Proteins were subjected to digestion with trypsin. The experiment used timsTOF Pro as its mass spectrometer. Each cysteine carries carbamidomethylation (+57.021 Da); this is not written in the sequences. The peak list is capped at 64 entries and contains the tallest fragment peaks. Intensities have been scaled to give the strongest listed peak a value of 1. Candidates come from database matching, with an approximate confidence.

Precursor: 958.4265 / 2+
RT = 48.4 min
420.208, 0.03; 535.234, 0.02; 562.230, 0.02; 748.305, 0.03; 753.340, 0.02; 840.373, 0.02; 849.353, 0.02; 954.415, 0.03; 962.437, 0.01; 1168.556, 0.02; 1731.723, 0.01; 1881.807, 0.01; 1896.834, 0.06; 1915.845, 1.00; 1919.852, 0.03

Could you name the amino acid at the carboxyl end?
That is lysine (K).

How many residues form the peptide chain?
The peptide has 17 residues.

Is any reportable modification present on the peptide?
Modifications to report: none.

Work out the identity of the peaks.
y4 (420.208), y5 (535.234), y7 (753.340), y8 (840.373), y9 (954.415), y11 (1168.556), b5 (562.230), b6 (748.305), b7 (849.353), b8 (962.437), precursor (1915.845)

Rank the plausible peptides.
GKCDTWTINSFADGESK
Certainty: 0.99

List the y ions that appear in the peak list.
y4, y5, y7, y8, y9 and y11.

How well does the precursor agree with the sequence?
Calc. m/z 958.4282, error -1.7 ppm.